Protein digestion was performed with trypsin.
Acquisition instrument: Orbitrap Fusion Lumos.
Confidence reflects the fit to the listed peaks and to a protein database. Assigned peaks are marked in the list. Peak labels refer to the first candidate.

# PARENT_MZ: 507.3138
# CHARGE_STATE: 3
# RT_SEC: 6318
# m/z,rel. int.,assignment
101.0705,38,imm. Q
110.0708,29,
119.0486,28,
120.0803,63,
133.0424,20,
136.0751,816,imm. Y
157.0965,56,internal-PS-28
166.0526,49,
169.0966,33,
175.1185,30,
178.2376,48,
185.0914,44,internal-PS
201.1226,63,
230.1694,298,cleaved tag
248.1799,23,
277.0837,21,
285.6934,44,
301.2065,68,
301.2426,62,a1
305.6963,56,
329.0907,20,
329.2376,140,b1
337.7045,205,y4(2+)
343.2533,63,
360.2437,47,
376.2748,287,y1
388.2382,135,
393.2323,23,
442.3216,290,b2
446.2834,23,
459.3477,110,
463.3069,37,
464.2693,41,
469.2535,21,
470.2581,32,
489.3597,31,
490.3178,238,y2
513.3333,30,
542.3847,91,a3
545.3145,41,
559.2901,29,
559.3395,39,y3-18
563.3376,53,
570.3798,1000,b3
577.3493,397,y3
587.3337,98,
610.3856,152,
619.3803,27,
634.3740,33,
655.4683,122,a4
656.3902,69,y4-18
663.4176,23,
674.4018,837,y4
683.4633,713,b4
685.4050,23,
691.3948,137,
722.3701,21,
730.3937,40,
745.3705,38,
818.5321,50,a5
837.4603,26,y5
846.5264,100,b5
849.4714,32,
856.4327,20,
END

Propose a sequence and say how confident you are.
[TMT6plex]-VLQLYPSNK[TMT6plex]
Estimated confidence: 99%

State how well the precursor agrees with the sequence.
Using the theoretical m/z of 507.3131, one obtains an error of +1.3 ppm.

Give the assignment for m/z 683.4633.
m/z: 683.4633 | Ion: b4 | Description: the first 4 residues (VLQL), charge 1+

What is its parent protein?
peptidylprolyl isomerase (FKBP4, A0ABI7Z705), residues 379 to 387.

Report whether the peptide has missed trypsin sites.
No site was missed.